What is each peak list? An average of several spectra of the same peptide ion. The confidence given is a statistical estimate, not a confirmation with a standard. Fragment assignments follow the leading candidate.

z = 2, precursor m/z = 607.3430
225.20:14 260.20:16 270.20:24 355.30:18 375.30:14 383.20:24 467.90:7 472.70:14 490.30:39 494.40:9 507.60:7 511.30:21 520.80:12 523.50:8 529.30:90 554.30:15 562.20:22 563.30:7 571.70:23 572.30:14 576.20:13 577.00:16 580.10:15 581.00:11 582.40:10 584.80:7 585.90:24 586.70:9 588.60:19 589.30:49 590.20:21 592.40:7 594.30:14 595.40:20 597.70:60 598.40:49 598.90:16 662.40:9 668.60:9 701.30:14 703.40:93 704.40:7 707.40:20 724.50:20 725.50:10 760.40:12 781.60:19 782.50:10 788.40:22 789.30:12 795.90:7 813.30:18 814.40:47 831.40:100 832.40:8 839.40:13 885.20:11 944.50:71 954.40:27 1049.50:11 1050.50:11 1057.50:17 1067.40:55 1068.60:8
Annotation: 831.40 y7 | 703.40 y6 | 529.30 y9++ | 944.50 y8 | 589.30 y5 | 598.40 prec-H2O++ | 814.40 y7-NH3 | 490.30 y4 | 954.40 b9 | 270.20 b3 | 383.20 b4 | 590.20 y5 M+1 | 511.30 b5 | 724.50 b7 | 707.40 b7-NH3 | 355.30 a4 | 1057.50 y9 | 260.20 y2 | 572.30 y5-NH3 | 375.30 y3 | 472.70 y8++ | 839.40 b8 | 1049.50 b10-H2O | 725.50 b7 M+1 | 832.40 y7 M+1 | 704.40 y6 M+1
Likeliest peptide: GVLLQNVDDIK [high]
Modifications: none
Calculated mass: 1212.6714 Da
Intensity explained: 59%
Protein: Asparagine synthetase domain-containing protein C4F6.11c (SPBC4F6.11c, O74397)
Organism: Schizosaccharomyces pombe
Order not fixed by the main ion series: G1-V2, I10-K11

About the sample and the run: Taxonomy: Schizosaccharomyces pombe. For these spectra the fragmentation method was CID. The fragment scans are low resolution (about ±0.5 m/z).